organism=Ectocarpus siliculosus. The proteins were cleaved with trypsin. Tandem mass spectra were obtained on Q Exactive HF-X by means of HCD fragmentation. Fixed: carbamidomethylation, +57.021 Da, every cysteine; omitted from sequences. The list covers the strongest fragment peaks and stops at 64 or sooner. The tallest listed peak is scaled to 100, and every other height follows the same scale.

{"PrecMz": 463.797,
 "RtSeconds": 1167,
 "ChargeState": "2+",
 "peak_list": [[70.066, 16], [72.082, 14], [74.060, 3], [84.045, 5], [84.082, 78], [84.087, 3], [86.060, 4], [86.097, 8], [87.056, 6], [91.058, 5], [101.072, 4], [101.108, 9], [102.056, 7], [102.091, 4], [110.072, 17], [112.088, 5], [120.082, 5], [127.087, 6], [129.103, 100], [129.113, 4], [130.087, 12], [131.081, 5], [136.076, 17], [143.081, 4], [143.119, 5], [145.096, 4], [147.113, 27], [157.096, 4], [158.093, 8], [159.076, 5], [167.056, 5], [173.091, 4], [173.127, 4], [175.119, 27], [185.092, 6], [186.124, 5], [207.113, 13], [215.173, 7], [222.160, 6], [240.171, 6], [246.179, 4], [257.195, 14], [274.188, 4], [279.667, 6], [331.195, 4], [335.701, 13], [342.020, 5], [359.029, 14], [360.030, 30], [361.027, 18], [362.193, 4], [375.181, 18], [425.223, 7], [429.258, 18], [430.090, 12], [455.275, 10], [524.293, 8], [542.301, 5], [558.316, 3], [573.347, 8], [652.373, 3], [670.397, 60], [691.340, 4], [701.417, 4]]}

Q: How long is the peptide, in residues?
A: Its length is 8 residues.

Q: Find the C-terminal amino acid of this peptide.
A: Lysine (K).

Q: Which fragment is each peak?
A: 70.07 (Imm-P), 72.08 (Imm-V), 84.08 (Imm-K-NH3), 101.11 (a1+), 129.10 (y1-H2O+), 130.09 (y1-NH3+), 147.11 (y1+), 240.17 (b2-NH3+), 246.18 (y2+), 257.20 (b2+), 335.70 (y6++), 425.22 (internal PPVM), 455.28 (parent-NH3++), 524.29 (internal PPVMV), 573.35 (y5+), 670.40 (y6+)

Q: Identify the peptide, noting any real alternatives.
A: KKPPVMVK
Probability correct: 85%
Other candidates: anything else [15%]

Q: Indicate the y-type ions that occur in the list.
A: y1, y2, y5 and y6.

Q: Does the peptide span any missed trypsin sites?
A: The count is 1, after K1.

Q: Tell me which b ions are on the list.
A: b2.

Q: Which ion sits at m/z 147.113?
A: That's y1+ at m/z 147.113, in other words the last residue (K), charge 1+.